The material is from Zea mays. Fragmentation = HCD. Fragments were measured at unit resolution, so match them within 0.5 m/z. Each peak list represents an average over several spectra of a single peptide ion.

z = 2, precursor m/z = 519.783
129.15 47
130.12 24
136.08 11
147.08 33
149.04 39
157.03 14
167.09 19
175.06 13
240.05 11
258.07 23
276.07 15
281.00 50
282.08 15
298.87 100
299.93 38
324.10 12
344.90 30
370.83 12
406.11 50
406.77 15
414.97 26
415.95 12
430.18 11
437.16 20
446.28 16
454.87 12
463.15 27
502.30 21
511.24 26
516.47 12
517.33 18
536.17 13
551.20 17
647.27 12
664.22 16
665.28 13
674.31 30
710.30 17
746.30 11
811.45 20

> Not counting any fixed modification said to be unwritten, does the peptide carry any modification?
Nope.

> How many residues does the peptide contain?
Residue count: 9.

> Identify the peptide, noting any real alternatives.
LNHGELVEK (prob. 0.99)

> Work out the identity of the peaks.
129.15  y1-H2O
147.08  y1
258.07  y2-H2O
276.07  y2
406.11  y7^2
463.15  y8^2
551.20  b5
647.27  b6-NH3
664.22  b6
674.31  y6
746.30  b7-NH3
811.45  y7